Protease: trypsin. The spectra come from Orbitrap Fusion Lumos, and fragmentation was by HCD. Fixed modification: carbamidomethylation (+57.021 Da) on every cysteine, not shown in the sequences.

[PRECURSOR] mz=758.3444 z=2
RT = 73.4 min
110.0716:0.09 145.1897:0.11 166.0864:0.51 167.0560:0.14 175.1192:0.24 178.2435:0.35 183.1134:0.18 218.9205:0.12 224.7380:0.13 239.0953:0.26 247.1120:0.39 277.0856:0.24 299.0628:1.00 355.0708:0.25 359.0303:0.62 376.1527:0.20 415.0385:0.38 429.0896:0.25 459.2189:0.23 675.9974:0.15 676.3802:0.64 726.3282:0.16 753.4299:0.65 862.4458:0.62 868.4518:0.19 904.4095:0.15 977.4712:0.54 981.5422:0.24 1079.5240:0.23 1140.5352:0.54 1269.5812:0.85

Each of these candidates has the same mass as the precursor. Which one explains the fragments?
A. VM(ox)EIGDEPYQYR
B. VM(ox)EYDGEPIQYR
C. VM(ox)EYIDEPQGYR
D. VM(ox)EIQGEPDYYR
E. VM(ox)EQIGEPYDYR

B, peptide VM(ox)EYDGEPIQYR. Count of matched b and y ions: 5 for A, 8 for B, 6 for C, 5 for D and 5 for E.

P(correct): 0.99
Assigned peaks: y(1) = 175.1192; y(5) = 676.3802; y(7) = 862.4458; y(8) = 977.4712; y(9) = 1140.5352; y(10) = 1269.5812; b(2) = 247.1120; b(3) = 376.1527; b(2)-CH4SO = 183.1134